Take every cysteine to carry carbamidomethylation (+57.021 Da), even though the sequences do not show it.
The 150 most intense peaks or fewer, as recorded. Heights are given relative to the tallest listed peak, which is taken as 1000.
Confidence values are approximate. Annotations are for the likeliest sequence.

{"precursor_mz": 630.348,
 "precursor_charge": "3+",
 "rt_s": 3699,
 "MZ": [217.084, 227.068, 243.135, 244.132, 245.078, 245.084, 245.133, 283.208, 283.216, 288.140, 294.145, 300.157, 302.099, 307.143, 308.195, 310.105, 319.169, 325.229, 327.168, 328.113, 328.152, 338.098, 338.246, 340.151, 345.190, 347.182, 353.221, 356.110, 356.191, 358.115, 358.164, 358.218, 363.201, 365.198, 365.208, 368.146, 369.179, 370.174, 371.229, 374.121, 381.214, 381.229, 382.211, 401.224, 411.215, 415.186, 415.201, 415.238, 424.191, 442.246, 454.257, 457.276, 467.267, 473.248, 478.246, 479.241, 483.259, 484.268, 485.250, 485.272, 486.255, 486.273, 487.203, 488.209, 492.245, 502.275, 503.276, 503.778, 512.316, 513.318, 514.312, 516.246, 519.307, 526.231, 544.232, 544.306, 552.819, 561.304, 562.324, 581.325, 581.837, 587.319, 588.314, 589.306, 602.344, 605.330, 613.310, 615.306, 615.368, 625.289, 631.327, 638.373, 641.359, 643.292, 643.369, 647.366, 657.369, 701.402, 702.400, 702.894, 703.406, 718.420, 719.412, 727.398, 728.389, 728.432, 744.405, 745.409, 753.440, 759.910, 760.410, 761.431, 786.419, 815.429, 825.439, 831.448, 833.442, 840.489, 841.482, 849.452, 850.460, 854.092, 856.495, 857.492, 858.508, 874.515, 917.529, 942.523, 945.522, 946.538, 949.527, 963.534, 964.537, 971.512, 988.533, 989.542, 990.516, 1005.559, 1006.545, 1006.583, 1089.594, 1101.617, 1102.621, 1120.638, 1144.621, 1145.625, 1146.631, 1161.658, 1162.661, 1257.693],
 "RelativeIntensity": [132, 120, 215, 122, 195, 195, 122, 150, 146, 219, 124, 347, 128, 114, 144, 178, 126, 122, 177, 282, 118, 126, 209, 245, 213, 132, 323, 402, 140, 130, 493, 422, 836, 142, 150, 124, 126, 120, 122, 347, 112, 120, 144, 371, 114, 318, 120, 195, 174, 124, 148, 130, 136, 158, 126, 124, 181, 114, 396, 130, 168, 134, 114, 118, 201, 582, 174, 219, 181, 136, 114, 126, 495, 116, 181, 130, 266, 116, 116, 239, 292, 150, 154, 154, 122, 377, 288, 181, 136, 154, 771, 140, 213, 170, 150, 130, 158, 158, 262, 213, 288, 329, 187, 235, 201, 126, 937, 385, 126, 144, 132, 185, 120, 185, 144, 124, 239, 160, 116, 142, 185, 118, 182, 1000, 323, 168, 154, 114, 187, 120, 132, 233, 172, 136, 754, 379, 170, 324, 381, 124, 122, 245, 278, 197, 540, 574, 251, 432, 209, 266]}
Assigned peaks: 363.20 = y3 +TSR, 519.31 = y4 +R, 761.43 = y6 +LE, 381.21 = y6^2+, 874.52 = y7 +L, 1005.56 = y8 +M, 552.82 = y9^2+ +V, 1161.66 = y10 +G, 581.33 = y10^2+, 702.40 = y12^2+ +EL, 759.91 = y13^2+ +D, 371.23 = b3 +KLE, 615.31 = b5 +DE, 728.39 = b6 +L, 345.19 = y3-H2O, 502.28 = y4-NH3, 744.41 = y6-NH3, 856.50 = y7-H2O, 857.49 = y7-NH3, 988.53 = y8-NH3, 544.31 = y9-NH3^2+, 1144.62 = y10-NH3, 1257.69 = y11-NH3, 815.43 = y14-H2O^2+, 353.22 = b3-H2O, 356.19 = b6-NH3^2+, 849.45 = b15-NH3^2+, 288.14 = internal GVM, 300.16 = internal ELG, 340.15 = internal LED-H2O, 356.11 = internal EDE-H2O, 358.16 = internal LED, 358.22 = internal MLL, 374.12 = internal EDE, 401.22 = internal LGVM, 415.19 = internal DELG, 503.28 = y4-NH3 isotope, 745.41 = y6-NH3 isotope, 760.41 = y13^2+ isotope, 989.54 = y8-NH3 isotope, 1145.63 = y10-NH3 isotope, 1146.63 = y10-NH3 2nd isotope, 1162.66 = y10 isotope
Possible peptides:
1) KLEDELGVMLLERTSR (very strong)
Mods: none | Molecular formula: C80H141N23O27S | Calculated mass: 1888.0088 Da | Matched intensity: 44% | Bonds covered: 10 of 15 | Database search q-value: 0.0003 | Order not shown by the fragments: K1-E3, L11-E12, T14-R16

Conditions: The sample was digested using trypsin.